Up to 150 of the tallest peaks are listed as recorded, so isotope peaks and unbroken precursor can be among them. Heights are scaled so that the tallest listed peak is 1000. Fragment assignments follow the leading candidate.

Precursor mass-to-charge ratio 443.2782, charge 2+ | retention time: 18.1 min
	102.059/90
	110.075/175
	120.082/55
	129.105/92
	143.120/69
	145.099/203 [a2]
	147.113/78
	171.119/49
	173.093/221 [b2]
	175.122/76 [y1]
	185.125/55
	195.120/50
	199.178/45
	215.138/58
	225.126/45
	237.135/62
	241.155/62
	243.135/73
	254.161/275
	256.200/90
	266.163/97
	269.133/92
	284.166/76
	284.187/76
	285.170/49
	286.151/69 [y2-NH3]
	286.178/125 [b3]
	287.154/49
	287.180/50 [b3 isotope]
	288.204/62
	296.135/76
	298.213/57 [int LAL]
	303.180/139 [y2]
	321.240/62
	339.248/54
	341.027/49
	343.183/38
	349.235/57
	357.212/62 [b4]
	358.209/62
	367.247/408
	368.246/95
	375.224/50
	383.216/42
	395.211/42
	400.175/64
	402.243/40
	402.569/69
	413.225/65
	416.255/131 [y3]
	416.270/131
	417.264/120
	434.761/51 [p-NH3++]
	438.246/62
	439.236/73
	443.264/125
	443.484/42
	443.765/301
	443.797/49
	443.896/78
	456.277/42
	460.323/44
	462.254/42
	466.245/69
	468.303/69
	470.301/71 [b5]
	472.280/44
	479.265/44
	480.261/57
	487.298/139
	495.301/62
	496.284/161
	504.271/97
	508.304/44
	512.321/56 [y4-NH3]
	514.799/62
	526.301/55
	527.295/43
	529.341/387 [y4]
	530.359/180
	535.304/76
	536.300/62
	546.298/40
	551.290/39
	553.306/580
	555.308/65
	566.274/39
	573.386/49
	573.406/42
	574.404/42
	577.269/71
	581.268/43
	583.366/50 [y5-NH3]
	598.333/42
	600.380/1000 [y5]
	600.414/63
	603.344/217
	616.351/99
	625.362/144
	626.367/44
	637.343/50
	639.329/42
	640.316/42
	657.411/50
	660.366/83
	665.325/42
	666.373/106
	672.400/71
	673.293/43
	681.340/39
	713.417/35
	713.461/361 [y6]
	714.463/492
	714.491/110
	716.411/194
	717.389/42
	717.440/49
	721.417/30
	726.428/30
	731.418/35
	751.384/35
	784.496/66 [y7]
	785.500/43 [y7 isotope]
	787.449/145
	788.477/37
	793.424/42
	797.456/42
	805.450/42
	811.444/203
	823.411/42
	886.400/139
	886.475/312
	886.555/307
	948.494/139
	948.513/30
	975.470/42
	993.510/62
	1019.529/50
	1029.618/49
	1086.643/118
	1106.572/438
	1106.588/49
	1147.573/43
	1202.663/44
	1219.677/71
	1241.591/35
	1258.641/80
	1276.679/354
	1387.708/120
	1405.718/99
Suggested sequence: TALALIQR, probability 0.99
Modified residues: none | Molecular formula: C39H72N12O11 | Monoisotopic mass: 884.5444 Da | Precursor error: -2.8 ppm | Matched intensity: 21% | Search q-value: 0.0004 | Order not shown by the fragments: none

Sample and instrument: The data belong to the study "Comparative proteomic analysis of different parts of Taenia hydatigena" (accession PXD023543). In terms of species, the sample is from Taenia hydatigena. Protein cleavage by trypsin. Spectrometer: TripleTOF 5600.